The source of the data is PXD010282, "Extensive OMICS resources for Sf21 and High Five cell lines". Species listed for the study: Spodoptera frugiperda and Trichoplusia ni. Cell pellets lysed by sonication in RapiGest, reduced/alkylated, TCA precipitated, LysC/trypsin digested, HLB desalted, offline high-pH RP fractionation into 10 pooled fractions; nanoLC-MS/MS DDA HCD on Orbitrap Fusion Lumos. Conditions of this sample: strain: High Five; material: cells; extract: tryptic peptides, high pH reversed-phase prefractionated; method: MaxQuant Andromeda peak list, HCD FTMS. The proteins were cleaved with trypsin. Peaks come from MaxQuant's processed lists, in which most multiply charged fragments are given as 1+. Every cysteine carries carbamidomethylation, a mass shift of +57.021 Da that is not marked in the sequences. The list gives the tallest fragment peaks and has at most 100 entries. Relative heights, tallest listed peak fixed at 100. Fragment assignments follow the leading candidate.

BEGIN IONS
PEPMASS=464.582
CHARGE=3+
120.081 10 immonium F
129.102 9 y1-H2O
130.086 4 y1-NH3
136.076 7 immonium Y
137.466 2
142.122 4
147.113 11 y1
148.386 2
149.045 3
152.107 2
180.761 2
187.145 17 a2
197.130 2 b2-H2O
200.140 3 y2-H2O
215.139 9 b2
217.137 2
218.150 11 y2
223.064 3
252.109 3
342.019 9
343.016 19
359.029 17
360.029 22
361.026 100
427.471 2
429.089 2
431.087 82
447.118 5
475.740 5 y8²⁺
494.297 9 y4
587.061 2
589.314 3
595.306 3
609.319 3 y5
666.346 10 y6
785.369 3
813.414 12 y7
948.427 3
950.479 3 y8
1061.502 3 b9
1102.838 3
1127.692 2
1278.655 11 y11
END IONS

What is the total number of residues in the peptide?
Length: 12 residues.

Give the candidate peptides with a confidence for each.
LTLNHFGN[Deamidated]YLAK
Chance of being right: 99%

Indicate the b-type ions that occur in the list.
b2 and b9.

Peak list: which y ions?
y1, y2, y4, y5, y6, y7, y8 and y11.

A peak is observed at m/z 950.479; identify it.
The ion y8 gives the peak at m/z 950.479; it corresponds to the last 8 residues (HFGNYLAK), charge 1+.

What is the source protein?
procollagen-lysine 5-dioxygenase (LOC118276714, A0A9R0DFF8, Spodoptera frugiperda), residues 278 to 289 (shared; other genes: 1).